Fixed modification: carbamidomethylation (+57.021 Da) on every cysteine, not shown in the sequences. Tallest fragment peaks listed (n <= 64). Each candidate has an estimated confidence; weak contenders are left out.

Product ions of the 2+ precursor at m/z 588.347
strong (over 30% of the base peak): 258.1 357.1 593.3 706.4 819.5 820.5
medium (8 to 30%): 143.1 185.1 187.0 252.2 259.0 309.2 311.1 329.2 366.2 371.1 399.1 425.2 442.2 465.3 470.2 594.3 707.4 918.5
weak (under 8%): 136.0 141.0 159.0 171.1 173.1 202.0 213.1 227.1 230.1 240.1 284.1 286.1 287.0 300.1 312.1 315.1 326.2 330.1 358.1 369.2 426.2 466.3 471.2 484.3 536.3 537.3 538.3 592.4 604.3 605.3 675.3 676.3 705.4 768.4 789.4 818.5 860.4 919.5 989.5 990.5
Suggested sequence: ADAVLLGAVGGPK(+8.01)
Confidence: 0.99
Alternatives: none close
Calculated monoisotopic mass: 1174.6801 Da
Cleavages seen: 10 of 12
Source protein: 3-isopropylmalate dehydrogenase (LEU2, P04173)
Location: 69-81
Organism: Saccharomyces cerevisiae
Order not shown by the fragments: A1-D2, P12-K13
Assignments: 159.0 = a(2), 187.0 = b(2), 230.1 = a(3), 240.1 = b(3)-18, 252.2 = y(2), 258.1 = b(3), 309.2 = y(3), 329.2 = a(4), 357.1 = b(4), 358.1 = b(4) 13C, 366.2 = y(4), 442.2 = a(5), 465.3 = y(5), 466.3 = y(5) 13C, 470.2 = b(5), 471.2 = b(5) 13C, 536.3 = y(6), 537.3 = y(6) 13C, 593.3 = y(7), 594.3 = y(7) 13C, 706.4 = y(8), 707.4 = y(8) 13C, 819.5 = y(9), 820.5 = y(9) 13C, 918.5 = y(10), 919.5 = y(10) 13C, 989.5 = y(11), 990.5 = y(11) 13C

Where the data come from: This sample is of Saccharomyces cerevisiae origin. Chromatin pellets in 8 M urea, reduced/alkylated, Benzonase plus LysC then trypsin digestion, C18 desalting; 50 cm C18 nano-LC (nLC1000) on Orbitrap Fusion, HCD/EThcD fragmentation, ion-trap MS/MS, SILAC quantification. Sample details: material: chromatin fraction. Protease: trypsin. Instrument: Orbitrap Fusion; fragmentation: HCD. Low-resolution MS/MS; allow 0.5 m/z on fragment masses.